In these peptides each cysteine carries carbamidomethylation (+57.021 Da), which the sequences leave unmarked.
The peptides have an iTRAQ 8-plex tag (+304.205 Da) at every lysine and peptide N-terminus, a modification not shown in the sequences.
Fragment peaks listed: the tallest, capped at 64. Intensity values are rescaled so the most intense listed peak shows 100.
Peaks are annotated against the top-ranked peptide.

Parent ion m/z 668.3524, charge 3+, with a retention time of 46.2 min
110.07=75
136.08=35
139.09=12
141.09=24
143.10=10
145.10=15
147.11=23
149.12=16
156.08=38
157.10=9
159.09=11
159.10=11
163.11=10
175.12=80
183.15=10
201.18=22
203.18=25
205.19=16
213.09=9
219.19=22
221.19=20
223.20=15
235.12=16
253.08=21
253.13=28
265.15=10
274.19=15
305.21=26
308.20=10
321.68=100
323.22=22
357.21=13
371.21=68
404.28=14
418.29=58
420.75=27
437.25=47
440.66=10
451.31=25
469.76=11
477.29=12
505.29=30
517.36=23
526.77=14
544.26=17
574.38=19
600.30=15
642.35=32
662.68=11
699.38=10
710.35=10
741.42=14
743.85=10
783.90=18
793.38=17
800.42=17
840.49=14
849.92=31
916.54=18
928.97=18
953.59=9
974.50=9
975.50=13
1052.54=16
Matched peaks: none made
Sequences that fit: no confident match
Observed mass: 2002.035 Da

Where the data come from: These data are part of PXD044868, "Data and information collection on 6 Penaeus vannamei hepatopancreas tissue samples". Sampled organism(s): Penaeus vannamei. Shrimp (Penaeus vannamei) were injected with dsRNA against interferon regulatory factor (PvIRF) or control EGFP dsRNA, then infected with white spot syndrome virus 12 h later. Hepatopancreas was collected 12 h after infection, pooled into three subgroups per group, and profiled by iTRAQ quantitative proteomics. Recorded for this sample: material: hepatopancreas; treatment: white spot syndrome virus infection; time: 12 h post infection. The enzyme used for digestion was trypsin. MS instrument: Q Exactive HF.